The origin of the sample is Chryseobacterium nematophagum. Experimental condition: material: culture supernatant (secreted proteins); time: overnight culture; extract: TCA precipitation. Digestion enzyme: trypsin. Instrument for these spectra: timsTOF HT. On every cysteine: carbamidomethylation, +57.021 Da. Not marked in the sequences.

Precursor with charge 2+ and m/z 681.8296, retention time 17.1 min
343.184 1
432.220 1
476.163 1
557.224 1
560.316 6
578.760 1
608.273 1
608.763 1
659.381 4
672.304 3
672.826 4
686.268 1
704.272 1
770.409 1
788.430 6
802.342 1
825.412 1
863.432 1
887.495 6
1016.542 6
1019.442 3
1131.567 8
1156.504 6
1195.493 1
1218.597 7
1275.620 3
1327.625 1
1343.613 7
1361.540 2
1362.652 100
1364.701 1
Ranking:
  SGSDEVQ(deam)VKQER	99%
Elemental formula: C54H91N17O24 | Explained intensity: 83% | Bonds covered: 9 of 11 | Protein match: Complement C3 (C3, Q2UVX4) | Residues: 1569-1580 | Residues whose order the peaks leave open: Q10-R12
Assignments:
| m/z | ion |
|---|---|
| 432.220 | y(3) |
| 476.163 | b(5) |
| 557.224 | b(6)-H2O |
| 560.316 | y(4) |
| 659.381 | y(5) |
| 672.826 | prec-H2O++ |
| 686.268 | b(7)-H2O |
| 704.272 | b(7) |
| 770.409 | y(6)-H2O |
| 788.430 | y(6) |
| 887.495 | y(7) |
| 1016.542 | y(8) |
| 1131.567 | y(9) |
| 1218.597 | y(10) |
| 1275.620 | y(11) |
| 1362.652 | prec |